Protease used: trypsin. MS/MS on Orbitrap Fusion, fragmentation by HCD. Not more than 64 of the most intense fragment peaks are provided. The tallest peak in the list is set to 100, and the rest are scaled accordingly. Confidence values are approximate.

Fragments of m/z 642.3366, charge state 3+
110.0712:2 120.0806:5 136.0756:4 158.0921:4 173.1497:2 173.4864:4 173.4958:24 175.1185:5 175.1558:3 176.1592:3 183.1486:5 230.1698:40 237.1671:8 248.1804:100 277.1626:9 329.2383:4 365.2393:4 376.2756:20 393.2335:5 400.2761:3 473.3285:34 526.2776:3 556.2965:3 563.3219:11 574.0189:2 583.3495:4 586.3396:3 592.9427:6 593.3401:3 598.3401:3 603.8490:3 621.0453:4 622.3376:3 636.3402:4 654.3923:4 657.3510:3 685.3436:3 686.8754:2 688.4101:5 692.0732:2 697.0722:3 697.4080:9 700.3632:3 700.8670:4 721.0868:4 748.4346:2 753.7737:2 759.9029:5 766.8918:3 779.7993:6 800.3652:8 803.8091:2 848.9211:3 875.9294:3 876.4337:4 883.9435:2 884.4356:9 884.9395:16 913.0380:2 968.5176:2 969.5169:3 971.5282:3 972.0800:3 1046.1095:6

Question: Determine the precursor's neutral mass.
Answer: That works out to 1923.988 Da: (m/z − 1.00728) × 3.

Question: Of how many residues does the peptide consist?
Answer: The peptide has 11 residues.

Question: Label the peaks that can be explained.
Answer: Imm-F 120.0806, Imm-Y 136.0756, y1-NH3 158.0921, y1 175.1185, tag ion 230.1698, a1 365.2393, b1 393.2335, y4 526.2776, b2 556.2965, y7 2+ 563.3219, b6 2+ 636.3402, a3 657.3510, b3 685.3436, b7 2+ 700.3632, b7 2+ M+1 700.8670, y10 2+ 766.8918, b4 800.3652

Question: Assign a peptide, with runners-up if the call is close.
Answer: (+229.16)-YYEDNK(+229.16)QFFGR 99%